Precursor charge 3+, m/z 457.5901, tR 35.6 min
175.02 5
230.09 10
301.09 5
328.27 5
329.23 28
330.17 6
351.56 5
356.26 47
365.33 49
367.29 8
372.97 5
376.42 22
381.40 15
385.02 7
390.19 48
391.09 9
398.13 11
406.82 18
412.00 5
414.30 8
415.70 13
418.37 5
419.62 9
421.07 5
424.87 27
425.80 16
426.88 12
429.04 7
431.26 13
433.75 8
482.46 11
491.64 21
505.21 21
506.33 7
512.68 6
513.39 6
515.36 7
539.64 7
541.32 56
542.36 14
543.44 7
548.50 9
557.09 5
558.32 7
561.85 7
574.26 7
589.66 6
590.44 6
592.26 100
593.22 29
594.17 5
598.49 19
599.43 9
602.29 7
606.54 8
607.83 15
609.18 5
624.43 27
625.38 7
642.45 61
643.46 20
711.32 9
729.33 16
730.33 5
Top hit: [TMT6plex]-VLVTHSDNTR
Reliability: firm, 99%
Lower-ranked matches: none in contention
Modifications: a TMT 6/10/11-plex tag on the N-terminus; Chemical formula: C55[13C]4H100N17[15N]O19; Error: -2.3 ppm; Share of listed intensity explained: 69%; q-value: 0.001; Species: Pelagomonas calceolata; Neutral mass: 1369.748 Da; Order not fixed by the main ion series: L2-V3
Peak annotations: 592.26: y5+ | 642.45: b4+ | 541.32: b3+ | 365.33: y6++ | 390.19: y3+ | 356.26: y6-H2O++ | 593.22: y5+ M+1 | 329.23: b1+ | 624.43: b4-H2O+ | 424.87: b6-H2O++ | 505.21: y4+ | 643.46: b4+ M+1 | 406.82: y7-H2O++ | 729.33: y6+ | 381.40: b5-H2O++ | 542.36: b3+ M+1 | 415.70: y7++ | 482.46: b7-H2O++ | 548.50: b8++ | 711.32: y6-H2O+ | 391.09: y3+ M+1 | 414.30: a2+ | 433.75: b6++ | 506.33: y4+ M+1 | 625.38: b4-H2O+ M+1 | 574.26: y5-H2O+ | 730.33: y6+ M+1 | 175.02: y1+

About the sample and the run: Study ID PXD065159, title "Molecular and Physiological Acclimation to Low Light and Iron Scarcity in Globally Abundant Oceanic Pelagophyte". Sample organism: Pelagomonas calceolata. Sample conditions: strain: CCMP1756; material: cells; medium: Aquil synthetic seawater; mixed conditions: iron replete, deplete and resupply at high and low light, day and night, plus pooled reference; fraction: 10. For digestion, trypsin was used. The mass spectrometer used was LTQ Orbitrap Velos, with CID as the fragmentation method. Fragments were measured at unit resolution, so match them within 0.5 m/z.